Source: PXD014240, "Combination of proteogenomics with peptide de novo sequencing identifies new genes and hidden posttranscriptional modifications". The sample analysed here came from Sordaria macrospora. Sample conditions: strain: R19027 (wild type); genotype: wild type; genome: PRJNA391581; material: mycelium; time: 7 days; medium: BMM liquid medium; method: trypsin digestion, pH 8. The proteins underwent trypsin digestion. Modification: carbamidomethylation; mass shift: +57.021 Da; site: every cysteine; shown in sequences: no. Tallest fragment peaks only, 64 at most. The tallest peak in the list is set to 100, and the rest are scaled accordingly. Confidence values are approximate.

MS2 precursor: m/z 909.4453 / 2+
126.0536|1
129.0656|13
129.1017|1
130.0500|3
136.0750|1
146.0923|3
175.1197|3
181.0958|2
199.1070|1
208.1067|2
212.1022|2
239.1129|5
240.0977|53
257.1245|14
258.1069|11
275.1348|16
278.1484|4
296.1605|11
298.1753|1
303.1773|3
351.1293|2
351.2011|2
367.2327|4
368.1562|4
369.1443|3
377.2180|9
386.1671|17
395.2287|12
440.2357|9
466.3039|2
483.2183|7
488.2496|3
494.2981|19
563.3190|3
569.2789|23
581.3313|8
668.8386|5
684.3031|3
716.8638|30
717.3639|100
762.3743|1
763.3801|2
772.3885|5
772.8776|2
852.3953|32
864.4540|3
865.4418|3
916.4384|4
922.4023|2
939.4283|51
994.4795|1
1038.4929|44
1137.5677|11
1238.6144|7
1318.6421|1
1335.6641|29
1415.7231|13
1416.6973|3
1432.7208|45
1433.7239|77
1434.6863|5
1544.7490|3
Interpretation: (ac)-SQQPPTVVSPADEHQR (0.99)
Mods: acetylation on the N-terminus
Formula: C76H120N24O28
Theoretical neutral mass: 1816.8704 Da
Bonds covered: 14 of 15
Protein: tRNA wybutosine-synthesizing protein 2 (SMACR_08863, A0A8S8ZIQ5)
Protein positions: 2-17
Observed mass: 1816.876 Da
Order taken from the database: P10-A11
Identified fragments:
126.0536|1 "n/a"
129.0656|13 "n/a"
129.1017|1 "n/a"
130.0500|3 "b1"
136.0750|1 "n/a"
146.0923|3 "n/a"
175.1197|3 "y1"
181.0958|2 "internal PT-H2O"
199.1070|1 "internal PT"
208.1067|2 "n/a"
212.1022|2 "n/a"
239.1129|5 "n/a"
240.0977|53 "b2-H2O"
257.1245|14 "internal QQ"
258.1069|11 "b2"
275.1348|16 "n/a"
278.1484|4 "internal PPT-H2O"
296.1605|11 "internal PPT"
298.1753|1 "internal PTV"
303.1773|3 "y2"
351.1293|2 "n/a"
351.2011|2 "n/a"
367.2327|4 "n/a"
368.1562|4 "b3-H2O"
369.1443|3 "b3-NH3"
377.2180|9 "n/a"
386.1671|17 "b3"
395.2287|12 "internal PPTV"
440.2357|9 "y3"
466.3039|2 "n/a"
483.2183|7 "b4"
488.2496|3 "n/a"
494.2981|19 "internal PPTVV"
563.3190|3 "n/a"
569.2789|23 "y4"
581.3313|8 "internal PPTVVS"
668.8386|5 "n/a"
684.3031|3 "y5"
716.8638|30 "y13^2+"
717.3639|100 "n/a"
762.3743|1 "b7-H2O"
763.3801|2 "n/a"
772.3885|5 "n/a"
772.8776|2 "n/a"
852.3953|32 "y7"
864.4540|3 "n/a"
865.4418|3 "n/a"
916.4384|4 "n/a"
922.4023|2 "y8-NH3"
939.4283|51 "y8"
994.4795|1 "n/a"
1038.4929|44 "y9"
1137.5677|11 "y10"
1238.6144|7 "y11"
1318.6421|1 "y12-NH3"
1335.6641|29 "y12"
1415.7231|13 "n/a"
1416.6973|3 "n/a"
1432.7208|45 "y13"
1433.7239|77 "y13 13C"
1434.6863|5 "n/a"
1544.7490|3 "n/a"